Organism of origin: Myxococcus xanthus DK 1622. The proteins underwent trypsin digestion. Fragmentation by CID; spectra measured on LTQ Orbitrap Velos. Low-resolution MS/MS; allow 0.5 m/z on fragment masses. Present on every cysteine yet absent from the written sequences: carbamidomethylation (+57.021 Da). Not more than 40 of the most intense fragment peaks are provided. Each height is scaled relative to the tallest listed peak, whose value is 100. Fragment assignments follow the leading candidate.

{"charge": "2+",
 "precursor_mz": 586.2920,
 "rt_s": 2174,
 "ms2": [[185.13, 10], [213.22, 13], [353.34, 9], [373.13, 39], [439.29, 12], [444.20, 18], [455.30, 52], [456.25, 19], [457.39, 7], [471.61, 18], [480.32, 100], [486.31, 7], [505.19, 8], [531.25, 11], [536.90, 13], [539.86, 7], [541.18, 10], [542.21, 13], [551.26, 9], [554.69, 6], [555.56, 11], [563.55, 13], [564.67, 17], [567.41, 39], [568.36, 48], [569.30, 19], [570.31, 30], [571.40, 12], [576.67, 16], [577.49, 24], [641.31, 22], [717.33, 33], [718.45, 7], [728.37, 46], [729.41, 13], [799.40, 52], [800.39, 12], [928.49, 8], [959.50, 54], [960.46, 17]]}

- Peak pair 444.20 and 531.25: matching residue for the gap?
  A residue mass of 87.03, that of serine (S), matches the observed gap of 87.05.

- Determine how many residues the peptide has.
  It has 11 residues.

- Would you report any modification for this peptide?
  No reportable modification.

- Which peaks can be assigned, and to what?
  185.13 a2, 213.22 b2, 373.13 b3, 444.20 b4, 455.30 y4, 456.25 y4 isotope, 480.32 y9^2+, 531.25 b5, 536.90 y10^2+, 570.31 y5, 571.40 y5 isotope, 577.49 prec-H2O^2+, 641.31 y6, 717.33 b7, 718.45 b7 isotope, 728.37 y7, 729.41 y7 isotope, 799.40 y8, 800.39 y8 isotope, 928.49 b9, 959.50 y9, 960.46 y9 isotope

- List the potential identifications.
  VICASADPNPK
Probability correct: 99%

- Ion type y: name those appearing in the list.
  y4, y5, y6, y7, y8, y9 and y10.

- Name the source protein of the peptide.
  Riboflavin biosynthesis protein RibD (ribD, Q1D347), residues 121 to 131.

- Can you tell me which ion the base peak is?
  What appears at m/z 480.32 is y9^2+, namely the last 9 residues (CASADPNPK), charge 2+.